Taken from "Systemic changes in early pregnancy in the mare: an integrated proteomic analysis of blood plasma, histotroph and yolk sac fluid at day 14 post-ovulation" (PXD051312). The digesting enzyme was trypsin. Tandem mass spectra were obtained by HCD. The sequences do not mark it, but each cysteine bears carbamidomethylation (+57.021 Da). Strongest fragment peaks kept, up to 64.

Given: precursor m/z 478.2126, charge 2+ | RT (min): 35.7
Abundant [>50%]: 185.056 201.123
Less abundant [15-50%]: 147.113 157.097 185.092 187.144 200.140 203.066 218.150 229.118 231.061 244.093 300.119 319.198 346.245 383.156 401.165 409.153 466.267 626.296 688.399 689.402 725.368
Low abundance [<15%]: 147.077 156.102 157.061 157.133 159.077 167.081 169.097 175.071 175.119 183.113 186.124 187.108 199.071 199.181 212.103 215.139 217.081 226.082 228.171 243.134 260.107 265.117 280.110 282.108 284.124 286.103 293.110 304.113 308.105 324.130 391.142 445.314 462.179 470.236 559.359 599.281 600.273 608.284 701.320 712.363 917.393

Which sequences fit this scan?
DDVCFTAK [almost certain]

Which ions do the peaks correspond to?
y2-NH3 201.12 | y5 626.30 | y1 147.11 | y2 218.15 | a2 203.07 | y3 319.20 | b2 231.06 | y4 466.27 | y2-H2O 200.14 | y6 725.37 | internal CFT 409.15 | internal CFT-H2O 391.14 | y5-H2O 608.28

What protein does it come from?
Di-N-acetylchitobiase (CTBS, F6TSN2), residues 264 to 271.